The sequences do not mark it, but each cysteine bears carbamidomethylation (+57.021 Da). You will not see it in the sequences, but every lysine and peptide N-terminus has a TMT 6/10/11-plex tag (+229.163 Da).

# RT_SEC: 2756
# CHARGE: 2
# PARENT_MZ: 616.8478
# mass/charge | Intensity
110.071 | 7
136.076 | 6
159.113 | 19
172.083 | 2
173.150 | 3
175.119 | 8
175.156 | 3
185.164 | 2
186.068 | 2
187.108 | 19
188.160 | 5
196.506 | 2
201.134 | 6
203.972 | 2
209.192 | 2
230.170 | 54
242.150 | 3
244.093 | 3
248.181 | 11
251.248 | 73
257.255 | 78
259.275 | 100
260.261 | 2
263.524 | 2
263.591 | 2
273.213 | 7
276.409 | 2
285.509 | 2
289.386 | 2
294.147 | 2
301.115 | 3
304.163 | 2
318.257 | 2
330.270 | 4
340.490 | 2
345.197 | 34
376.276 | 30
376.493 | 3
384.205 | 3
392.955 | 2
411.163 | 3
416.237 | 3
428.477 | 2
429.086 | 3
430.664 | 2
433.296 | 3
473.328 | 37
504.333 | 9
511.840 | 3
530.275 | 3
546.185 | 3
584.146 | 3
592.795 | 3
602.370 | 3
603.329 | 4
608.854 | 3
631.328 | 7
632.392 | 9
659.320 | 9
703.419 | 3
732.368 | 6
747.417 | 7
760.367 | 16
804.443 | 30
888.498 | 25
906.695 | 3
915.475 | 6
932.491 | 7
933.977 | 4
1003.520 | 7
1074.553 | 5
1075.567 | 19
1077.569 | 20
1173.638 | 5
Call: N[Deamidated]ANTEPK
Confidence: almost certain
Chemical formula: C47[13C]8H91N11[15N]2O18
Calculated mass: 1231.6814 Da
Precursor mass error: -0.3 ppm
Matched intensity: 29%
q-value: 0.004
Stretches of unproven order: none
What each peak is:
230.170: cleaved tag
345.197: b1
376.276: y1
416.237: b2
473.328: y2
530.275: b3
602.370: y3
603.329: a4
631.328: b4
703.419: y4
732.368: a5
760.367: b5
888.498: y6

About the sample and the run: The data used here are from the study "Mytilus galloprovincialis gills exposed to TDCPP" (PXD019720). Taxonomy: Mytilus galloprovincialis. Sample details: run type: fraction series; material: gills; mixed conditions: control, solvent control (acetone) and TDCPP 10 µg/L at 7 and 28 days; extract: high pH reversed-phase peptide fraction; fraction: fraction 1. Enzyme used for proteolysis: trypsin. Instrument used: LTQ Orbitrap Elite.